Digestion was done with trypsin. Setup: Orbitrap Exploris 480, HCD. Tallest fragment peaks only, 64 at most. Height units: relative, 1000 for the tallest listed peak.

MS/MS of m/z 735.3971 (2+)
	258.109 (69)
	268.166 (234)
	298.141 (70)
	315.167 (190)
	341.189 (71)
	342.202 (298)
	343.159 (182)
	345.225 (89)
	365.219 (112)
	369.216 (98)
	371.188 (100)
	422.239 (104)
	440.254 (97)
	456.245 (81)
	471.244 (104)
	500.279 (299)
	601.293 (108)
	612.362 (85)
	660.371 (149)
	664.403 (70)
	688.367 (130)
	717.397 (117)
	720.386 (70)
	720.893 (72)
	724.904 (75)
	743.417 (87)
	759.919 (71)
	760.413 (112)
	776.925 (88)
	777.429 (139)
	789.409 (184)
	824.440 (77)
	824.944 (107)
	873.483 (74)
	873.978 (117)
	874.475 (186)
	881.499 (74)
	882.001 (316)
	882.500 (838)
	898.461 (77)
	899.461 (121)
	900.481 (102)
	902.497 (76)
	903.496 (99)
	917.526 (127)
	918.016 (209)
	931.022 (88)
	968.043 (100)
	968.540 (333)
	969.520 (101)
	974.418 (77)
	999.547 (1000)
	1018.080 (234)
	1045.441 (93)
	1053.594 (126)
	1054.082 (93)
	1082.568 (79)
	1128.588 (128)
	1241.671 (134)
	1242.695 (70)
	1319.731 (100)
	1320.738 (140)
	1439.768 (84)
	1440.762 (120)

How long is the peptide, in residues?
The peptide has 13 residues.

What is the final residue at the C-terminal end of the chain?
R, that is, arginine.

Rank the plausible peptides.
1) VELEPLTGEDLVR [confident, 99%]

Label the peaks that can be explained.
342.202 = b3 | 369.216 = int PLTG | 471.244 = b4 | 500.279 = y9++ | 688.367 = y6 | 789.409 = y7 | 902.497 = y8 | 999.547 = y9 | 1128.588 = y10 | 1241.671 = y11

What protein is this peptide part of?
ATP-dependent protease ATPase subunit HslU (hslU, Q1D801), residues 346 to 358.

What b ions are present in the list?
b3 and b4.

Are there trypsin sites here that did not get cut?
None present.

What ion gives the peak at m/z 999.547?
For m/z 999.547, the assignment is y9: the last 9 residues (PLTGEDLVR), charge 1+.